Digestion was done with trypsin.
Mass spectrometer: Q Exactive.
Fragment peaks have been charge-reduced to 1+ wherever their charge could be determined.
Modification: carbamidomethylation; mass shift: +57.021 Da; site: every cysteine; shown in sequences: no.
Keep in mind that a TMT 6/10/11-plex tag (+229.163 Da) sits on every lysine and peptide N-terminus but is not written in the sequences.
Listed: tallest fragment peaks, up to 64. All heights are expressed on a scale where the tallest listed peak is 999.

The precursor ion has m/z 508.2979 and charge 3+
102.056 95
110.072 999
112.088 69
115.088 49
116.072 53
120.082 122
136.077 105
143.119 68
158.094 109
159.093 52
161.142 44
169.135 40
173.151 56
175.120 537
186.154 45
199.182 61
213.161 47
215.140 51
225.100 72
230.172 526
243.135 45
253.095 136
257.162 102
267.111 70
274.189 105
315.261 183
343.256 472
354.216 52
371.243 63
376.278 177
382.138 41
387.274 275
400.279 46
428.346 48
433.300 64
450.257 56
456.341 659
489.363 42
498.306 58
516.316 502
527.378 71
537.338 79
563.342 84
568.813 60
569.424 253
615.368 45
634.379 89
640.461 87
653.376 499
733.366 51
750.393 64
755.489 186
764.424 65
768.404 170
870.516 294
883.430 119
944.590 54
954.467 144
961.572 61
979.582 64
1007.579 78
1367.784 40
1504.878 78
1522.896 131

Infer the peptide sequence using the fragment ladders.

The precursor is at m/z 508.2979, its charge is 3+, and its neutral mass is 1521.872 Da.

Take water plus a proton (19.018) as the start and read the y series from the C-terminus:
y1 175.120: +156.102 = R
y2 274.189: +99.069 = V
y3 387.274: +113.085 = L/I
y4 516.316: +129.042 = E
y5 653.376: +137.060 = H
y6 768.404: +115.028 = D
y7 883.430: +115.026 = D
y8 954.467: +71.037 = A
From the last y ion to the whole peptide (MH+): 568.41 = an unresolved gap

Stepping through the b ions from the N-terminus, beginning from a proton (1.007):
b1 343.256: +342.249 = L/I with the terminal +229.16
b2 456.341: +113.085 = L/I
b3 569.424: +113.083 = L/I
b4 640.461: +71.037 = A
b5 755.489: +115.028 = D
b6 870.516: +115.027 = D
b7 1007.579: +137.063 = H

Matched to ILIADDHEIVR, 1521.872 Da calc. The mass differences alone cannot distinguish L from I.

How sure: confident
Fragment ions: 102.056 imm. E | 110.072 imm. H | 112.088 imm. R-NH3 | 158.094 y1-NH3+ | 175.120 y1+ | 213.161 IV internal | 215.140 EI-CO internal | 225.100 DH-CO internal | 230.172 tag ion | 243.135 EI internal | 253.095 DH internal | 257.162 y2-NH3+ | 267.111 HE internal | 274.189 y2+ | 315.261 a1+ | 343.256 b1+ | 382.138 DHE internal | 387.274 y3+ | 428.346 a2+ | 456.341 b2+ | 498.306 y4-H2O+ | 516.316 y4+ | 568.813 b8++ | 569.424 b3+ | 640.461 b4+ | 653.376 y5+ | 750.393 y6-H2O+ | 755.489 b5+ | 768.404 y6+ | 870.516 b6+ | 883.430 y7+ | 954.467 y8+ | 979.582 a7+ | 1007.579 b7+ | 1522.896 prec+